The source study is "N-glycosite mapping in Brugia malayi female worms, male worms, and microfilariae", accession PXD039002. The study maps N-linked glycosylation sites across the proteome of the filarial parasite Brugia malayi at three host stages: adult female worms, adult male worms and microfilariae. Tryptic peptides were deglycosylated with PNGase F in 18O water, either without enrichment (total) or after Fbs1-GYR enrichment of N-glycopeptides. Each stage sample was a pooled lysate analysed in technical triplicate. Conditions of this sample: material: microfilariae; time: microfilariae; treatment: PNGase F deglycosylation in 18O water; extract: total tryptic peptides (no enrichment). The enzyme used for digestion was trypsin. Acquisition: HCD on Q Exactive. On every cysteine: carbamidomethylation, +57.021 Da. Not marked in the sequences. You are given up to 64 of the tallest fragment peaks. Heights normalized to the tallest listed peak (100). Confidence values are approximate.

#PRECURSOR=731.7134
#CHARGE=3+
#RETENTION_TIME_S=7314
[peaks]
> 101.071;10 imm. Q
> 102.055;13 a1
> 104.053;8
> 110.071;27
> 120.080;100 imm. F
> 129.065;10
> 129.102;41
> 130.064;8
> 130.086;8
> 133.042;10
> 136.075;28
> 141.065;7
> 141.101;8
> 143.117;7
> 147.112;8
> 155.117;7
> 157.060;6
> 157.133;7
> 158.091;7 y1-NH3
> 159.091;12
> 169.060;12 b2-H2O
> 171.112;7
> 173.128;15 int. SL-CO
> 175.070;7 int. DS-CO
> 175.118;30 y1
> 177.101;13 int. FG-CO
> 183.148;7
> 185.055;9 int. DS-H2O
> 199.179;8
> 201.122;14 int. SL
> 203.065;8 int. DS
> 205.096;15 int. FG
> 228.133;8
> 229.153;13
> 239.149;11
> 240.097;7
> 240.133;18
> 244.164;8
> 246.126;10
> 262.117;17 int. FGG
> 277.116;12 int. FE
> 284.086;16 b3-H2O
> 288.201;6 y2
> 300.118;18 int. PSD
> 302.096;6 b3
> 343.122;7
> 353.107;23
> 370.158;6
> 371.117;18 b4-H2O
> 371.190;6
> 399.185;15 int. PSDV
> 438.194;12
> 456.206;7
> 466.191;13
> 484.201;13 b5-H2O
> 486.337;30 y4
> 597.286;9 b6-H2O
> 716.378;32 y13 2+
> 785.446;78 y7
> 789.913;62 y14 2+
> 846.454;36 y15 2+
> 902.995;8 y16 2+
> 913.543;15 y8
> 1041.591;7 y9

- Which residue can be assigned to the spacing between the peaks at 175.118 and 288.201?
  The distance between the peaks is 113.083, which fits the residue mass of leucine or isoleucine (L/I), 113.084.

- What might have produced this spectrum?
  EGDSLLFGGFEQKPSDVVIR
How sure: confident
Alternatives: none

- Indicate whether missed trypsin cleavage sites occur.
  Missed sites: 0.

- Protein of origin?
  Bm6398, isoform b (Bm6398, A0A0J9XUJ1), residues 288 to 307.